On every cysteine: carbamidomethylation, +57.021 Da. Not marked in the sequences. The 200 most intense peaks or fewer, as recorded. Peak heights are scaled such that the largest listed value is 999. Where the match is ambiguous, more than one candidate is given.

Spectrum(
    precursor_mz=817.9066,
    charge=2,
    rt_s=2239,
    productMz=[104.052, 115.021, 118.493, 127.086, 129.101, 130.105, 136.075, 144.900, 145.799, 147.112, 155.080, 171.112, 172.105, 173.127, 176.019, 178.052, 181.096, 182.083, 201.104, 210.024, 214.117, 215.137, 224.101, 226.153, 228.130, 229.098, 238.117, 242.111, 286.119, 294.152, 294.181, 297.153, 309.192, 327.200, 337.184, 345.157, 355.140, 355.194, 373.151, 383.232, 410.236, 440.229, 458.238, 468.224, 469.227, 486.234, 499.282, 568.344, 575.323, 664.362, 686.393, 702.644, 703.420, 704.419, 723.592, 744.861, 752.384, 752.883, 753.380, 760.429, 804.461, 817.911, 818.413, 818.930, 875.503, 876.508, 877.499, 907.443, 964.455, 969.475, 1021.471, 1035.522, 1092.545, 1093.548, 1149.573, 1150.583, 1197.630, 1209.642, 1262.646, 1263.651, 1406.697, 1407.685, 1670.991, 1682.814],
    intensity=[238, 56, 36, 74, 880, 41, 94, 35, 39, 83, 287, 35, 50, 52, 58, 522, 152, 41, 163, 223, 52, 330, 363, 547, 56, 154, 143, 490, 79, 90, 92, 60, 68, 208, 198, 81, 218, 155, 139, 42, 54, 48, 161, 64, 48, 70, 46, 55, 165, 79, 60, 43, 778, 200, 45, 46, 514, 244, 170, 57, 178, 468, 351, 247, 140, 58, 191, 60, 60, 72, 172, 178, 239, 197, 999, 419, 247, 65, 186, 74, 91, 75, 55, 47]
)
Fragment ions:
104.052,immonium M
129.101,y1-H2O
130.105,y1-H2O M+1
147.112,y1
201.104,a2
224.101,int. PGS-H2O
228.130,int. IGG
229.098,b2
242.111,int. PGS
286.119,b3
294.181,y2
345.157,a4
355.140,b4-H2O
355.194,int. PGSI
373.151,b4
458.238,a5
468.224,b5-H2O
486.234,b5
686.393,y6-NH3
703.420,y6
704.419,y6 M+1
744.861,b15(2+)
752.384,y15(2+)
752.883,y15(2+) M+1
753.380,y15(2+) M+2
804.461,y7
875.503,y8
876.508,y8 M+1
1035.522,y9
1092.545,y10
1093.548,y10 M+1
1149.573,y11
1150.583,y11 M+1
1262.646,y12
1263.651,y12 M+1
1406.697,y14
Proposed peptide: MPGSIGGCATPGRVFK
Estimated confidence: 99%
Calculated mass: 1633.8069 Da; Mass error: -5.0 ppm; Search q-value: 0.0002; Residues the ladder does not order: P11-V14

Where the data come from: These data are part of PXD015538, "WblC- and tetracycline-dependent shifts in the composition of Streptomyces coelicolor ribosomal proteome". The sample was taken from Streptomyces coelicolor A3(2). Conditions of this sample: strain: A3(2); material: 70S ribosome fraction; genotype: wild type; treatment: untreated. Protein cleavage by trypsin. Instrument: Q Exactive, HCD.